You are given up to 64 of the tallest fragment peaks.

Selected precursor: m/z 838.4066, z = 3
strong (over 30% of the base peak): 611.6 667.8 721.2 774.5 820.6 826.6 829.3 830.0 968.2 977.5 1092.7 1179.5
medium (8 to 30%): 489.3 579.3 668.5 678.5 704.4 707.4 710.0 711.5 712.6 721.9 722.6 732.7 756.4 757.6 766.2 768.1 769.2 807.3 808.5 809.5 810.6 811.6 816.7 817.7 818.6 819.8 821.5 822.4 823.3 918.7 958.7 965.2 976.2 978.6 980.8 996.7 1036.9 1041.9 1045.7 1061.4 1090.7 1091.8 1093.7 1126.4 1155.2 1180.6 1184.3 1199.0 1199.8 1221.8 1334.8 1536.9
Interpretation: EAQILEGHLVMISDPAMVGEMDK
Confidence in the match: 99%
Other candidates: n/a
Calculated monoisotopic mass: 2512.2012 Da; Explained intensity: 46%; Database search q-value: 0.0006; Precursor neutral mass: 2512.198 Da; Order taken from the database: E1-I4, L5-V10, M21-D22
Explained peaks: 489.3 = y9++; 579.3 = y5; 611.6 = b11++; 667.8 = b12++; 678.5 = y6; 711.5 = b13++; 712.6 = y13++; 769.2 = b14++; 809.5 = y7; 817.7 = b15++; 918.7 = b17++; 968.2 = b18++; 977.5 = y9; 978.6 = y9 M+1; 996.7 = b19++; 1036.9 = y19++; 1061.4 = b20++; 1090.7 = b10; 1091.8 = b10 M+1; 1092.7 = y10; 1093.7 = y10 M+1; 1179.5 = y11; 1180.6 = y11 M+1; 1184.3 = b22++; 1221.8 = b11; 1334.8 = b12; 1536.9 = b14

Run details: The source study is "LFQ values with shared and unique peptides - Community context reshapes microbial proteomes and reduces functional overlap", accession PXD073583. Sample details: medium: YCFA medium. Protease for the digest: trypsin. Fragmentation mode: CID. Fragment tolerance: 0.5 m/z.